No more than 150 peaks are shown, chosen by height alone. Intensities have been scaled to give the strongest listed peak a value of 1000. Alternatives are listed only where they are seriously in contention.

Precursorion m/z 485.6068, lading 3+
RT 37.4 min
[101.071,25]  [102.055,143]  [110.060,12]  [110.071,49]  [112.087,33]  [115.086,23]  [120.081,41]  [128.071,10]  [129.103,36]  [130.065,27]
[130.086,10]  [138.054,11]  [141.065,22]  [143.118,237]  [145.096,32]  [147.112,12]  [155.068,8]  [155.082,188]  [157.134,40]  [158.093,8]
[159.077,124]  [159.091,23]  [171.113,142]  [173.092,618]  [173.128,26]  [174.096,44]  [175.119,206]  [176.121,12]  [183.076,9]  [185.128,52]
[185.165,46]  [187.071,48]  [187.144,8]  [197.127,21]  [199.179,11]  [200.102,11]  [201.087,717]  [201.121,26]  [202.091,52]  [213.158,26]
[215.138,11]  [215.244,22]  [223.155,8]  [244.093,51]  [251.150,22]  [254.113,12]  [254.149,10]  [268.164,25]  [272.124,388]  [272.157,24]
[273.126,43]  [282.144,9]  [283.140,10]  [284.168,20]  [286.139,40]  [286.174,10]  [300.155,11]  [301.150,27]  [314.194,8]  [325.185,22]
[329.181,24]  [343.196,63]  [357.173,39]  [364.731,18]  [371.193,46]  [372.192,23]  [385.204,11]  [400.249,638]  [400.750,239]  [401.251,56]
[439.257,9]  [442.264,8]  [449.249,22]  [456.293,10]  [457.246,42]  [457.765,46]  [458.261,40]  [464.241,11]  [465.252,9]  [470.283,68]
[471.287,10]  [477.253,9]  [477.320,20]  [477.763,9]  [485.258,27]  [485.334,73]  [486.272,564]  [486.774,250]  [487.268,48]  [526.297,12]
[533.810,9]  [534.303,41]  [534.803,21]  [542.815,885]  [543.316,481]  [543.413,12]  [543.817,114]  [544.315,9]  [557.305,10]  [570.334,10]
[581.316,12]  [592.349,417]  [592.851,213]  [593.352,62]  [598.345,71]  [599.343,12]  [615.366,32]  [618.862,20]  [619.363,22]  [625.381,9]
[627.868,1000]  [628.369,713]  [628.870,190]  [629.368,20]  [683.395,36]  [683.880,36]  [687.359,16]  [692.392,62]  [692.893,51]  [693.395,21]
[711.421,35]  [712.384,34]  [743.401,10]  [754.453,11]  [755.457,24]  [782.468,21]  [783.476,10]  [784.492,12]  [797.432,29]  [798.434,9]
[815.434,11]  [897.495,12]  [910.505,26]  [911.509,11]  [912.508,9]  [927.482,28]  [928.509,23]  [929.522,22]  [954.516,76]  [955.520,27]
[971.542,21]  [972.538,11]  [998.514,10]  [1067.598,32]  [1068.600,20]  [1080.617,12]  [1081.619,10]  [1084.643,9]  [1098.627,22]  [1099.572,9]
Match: AEAVLGDALQGVRR (confidence 99%)
Mods: none; Error: -1.1 ppm; Explained intensity: 79%; Backbone bonds with an ion: 10 of 13; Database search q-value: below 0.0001; Protein match: Potassium channel beta chain (FRAAL5130, Q0RFH3); Protein positions: 59-72; Residues whose order the peaks leave open: Q10-R13
Interpreted peaks:
- imm. Q, 101.071
- imm. E, 102.055
- imm. R-NH3, 112.087
- int(AV-CO), 143.118
- int(AL-CO), 157.134
- y1-NH3, 158.093
- int(DA-CO), 159.077
- int(AV), 171.113
- a2, 173.092
- a2 13C, 174.096
- y1, 175.119
- y1 13C, 176.121
- b2-H2O, 183.076
- int(AL), 185.128
- int(VL-CO), 185.165
- int(DA), 187.071
- b2, 201.087
- b2 13C, 202.091
- int(VL), 213.158
- int(GDA), 244.093
- b3-H2O, 254.113
- b3, 272.124
- b3 13C, 273.126
- int(EAV-H2O), 282.144
- int(LGD), 286.139
- int(EAV), 300.155
- y2-NH3, 314.194
- a4, 343.196
- y6 2+, 364.731
- b4, 371.193
- b4 13C, 372.192
- y7 2+, 400.249
- y7 2+ 13C, 400.750
- y7 2+ 13C2, 401.251
- y8-NH3 2+, 449.249
- y8 2+, 457.765
- y4-NH3, 470.283
- y4-NH3 13C, 471.287
- y9-NH3 2+, 477.763
- y10-H2O 2+, 533.810
- y10-NH3 2+, 534.303
- y10-NH3 2+ 13C, 534.803
- y10 2+, 542.815
- y10 2+ 13C, 543.316
- y10 2+ 13C2, 543.817
- y10 2+ 13C3, 544.315
- y11 2+, 592.349
- y11 2+ 13C, 592.851
- y11 2+ 13C2, 593.352
- y5-NH3, 598.345
- y5, 615.366
- y12-H2O 2+, 618.862
- y12-H2O 2+ 13C, 619.363
- y12 2+, 627.868
- y12 2+ 13C, 628.369
- y12 2+ 13C2, 628.870
- y12 2+ 13C3, 629.368
- y13-NH3 2+, 683.880
- y13 2+, 692.392
- y13 2+ 13C, 692.893
- y13 2+ 13C2, 693.395
- y6-NH3, 711.421
- y7-NH3, 782.468
- y7-NH3 13C, 783.476
- y8-NH3, 897.495
- y9-NH3, 954.516
- y9-NH3 13C, 955.520
- y9, 971.542
- y9 13C, 972.538
- y10-NH3, 1067.598
- y10-NH3 13C, 1068.600

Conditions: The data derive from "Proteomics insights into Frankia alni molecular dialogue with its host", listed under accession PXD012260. Sample from Frankia alni ACN14a. Sample details: strain: ACN14a. The protease here was trypsin. The mass spectrometer was Q Exactive.